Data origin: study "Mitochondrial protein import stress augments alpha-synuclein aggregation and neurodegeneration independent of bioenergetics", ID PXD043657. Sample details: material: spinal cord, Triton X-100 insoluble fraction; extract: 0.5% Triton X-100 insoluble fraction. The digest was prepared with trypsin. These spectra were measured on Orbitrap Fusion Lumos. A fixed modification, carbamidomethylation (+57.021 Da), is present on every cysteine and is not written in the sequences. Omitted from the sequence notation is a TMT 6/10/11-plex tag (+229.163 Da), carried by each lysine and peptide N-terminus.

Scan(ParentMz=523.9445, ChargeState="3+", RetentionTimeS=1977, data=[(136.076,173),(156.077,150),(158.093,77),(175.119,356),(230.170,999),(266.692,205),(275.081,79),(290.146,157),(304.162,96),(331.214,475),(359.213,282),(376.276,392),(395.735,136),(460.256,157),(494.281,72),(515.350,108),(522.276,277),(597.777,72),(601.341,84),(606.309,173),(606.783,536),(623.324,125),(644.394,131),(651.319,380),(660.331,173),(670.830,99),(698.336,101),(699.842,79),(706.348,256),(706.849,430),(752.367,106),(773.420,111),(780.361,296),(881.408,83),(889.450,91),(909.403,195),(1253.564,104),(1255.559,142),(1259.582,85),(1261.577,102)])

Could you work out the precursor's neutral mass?
With 1.00728 as the proton mass, (m/z − 1.00728) × 3 = 1568.812 Da.

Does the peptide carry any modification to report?
None to report.

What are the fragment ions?
376.276,y1 +K
266.692,y2(2+) +R
331.214,y3(2+) +E
395.735,y4(2+) +E
460.256,y5(2+) +E
606.309,y7(2+) +YE
359.213,b1 +E
522.276,b2 +Y
651.319,b3 +E
780.361,b4 +E
909.403,b5 +E
597.777,b7(2+) +ER
515.350,y2-17
644.394,y3-17
494.281,a2
623.324,a3
752.367,a4
881.408,a5
136.076,Imm-Y
230.170,whole tag

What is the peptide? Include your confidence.
EYEEEERK
Conf.: 99%

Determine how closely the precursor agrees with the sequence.
Using the theoretical m/z of 523.9435, one obtains an error of +1.8 ppm.

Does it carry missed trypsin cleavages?
1: after R7.

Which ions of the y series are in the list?
y1, y2, y3, y4, y5 and y7.

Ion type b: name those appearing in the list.
b1, b2, b3, b4, b5 and b7.